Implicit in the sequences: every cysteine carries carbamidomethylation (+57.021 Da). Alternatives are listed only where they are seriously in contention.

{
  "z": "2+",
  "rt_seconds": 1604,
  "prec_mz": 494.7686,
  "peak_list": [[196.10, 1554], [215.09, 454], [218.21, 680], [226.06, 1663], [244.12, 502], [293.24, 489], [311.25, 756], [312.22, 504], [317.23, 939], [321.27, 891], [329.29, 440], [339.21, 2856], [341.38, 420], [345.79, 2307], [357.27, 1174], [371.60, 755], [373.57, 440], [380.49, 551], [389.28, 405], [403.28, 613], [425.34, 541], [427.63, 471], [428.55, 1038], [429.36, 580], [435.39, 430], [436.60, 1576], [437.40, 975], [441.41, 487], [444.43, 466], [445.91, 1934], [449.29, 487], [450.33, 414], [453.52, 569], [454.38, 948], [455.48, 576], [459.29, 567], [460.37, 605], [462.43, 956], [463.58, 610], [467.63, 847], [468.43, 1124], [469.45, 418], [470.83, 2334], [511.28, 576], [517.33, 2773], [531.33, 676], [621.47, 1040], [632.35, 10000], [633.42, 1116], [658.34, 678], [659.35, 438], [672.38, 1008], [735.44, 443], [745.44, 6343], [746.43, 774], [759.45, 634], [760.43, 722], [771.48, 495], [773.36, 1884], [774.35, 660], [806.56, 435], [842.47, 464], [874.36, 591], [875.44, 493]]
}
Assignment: (fo)-SKLDAEVAK, 55% / S(fo)KLDAEVAK, 25% / SK(fo)LDAEVAK, 10%
These differ only in where the modification sits.
Precursor neutral mass: 987.523 Da
Ion assignments for the leading candidate:
y6	632.35
y7	745.44
b3-H2O	339.21
y5	517.33
b2-H2O	226.06
b3	357.27
y6 iso1	633.42
b6	672.38
y3	317.23
y7 iso1	746.43
y2	218.21
b2	244.12
b7	771.48
b8	842.47
a3	329.29

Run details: The origin of the sample is Rattus norvegicus. The sample: material: brain membranes; extract: affinity purified protein complexes, in-gel tryptic digest. Proteins were digested with trypsin. The experiment used LTQ Orbitrap Elite as its mass spectrometer. Fragment masses are of low resolution, good to about 0.5 m/z.